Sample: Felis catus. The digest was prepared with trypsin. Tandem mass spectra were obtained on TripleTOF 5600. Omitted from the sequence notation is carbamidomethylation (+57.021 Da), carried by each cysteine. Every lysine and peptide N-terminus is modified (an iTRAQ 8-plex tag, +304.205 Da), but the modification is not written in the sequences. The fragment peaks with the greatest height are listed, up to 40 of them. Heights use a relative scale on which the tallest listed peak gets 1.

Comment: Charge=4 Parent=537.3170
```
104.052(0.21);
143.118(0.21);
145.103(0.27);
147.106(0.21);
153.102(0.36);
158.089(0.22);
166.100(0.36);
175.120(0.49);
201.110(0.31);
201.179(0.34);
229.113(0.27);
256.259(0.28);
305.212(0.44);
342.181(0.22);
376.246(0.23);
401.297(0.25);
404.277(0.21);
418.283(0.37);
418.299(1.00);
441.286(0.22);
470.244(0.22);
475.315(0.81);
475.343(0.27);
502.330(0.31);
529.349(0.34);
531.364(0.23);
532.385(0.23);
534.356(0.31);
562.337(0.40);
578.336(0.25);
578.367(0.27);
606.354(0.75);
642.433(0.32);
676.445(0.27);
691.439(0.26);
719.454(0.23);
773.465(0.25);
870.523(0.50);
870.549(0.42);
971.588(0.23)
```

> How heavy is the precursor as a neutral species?
It is 2145.239 Da, since (m/z − 1.00728) × 4 gives that value.

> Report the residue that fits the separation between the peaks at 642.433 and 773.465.
Spacing 131.032 -> methionine (M), residue mass 131.040.

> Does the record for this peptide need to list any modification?
No, none to report.

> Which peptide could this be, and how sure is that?
  LGMIAGGTGITPMLQLIR | firm

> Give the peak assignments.
104.052 imm M, 158.089 y1-NH3, 175.120 y1, 305.212 whole tag, 401.297 y3, 418.299 b1, 470.244 PMLQ internal, 475.315 b2, 529.349 y4, 562.337 y10-H2O 2+, 578.367 a3, 606.354 b3, 642.433 y5, 719.454 b4, 773.465 y6, 870.523 y7, 971.588 y8

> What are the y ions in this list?
y1, y3, y4, y5, y6, y7 and y8.

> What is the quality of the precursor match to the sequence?
Theoretical m/z = 537.3153, thus error = +3.2 ppm.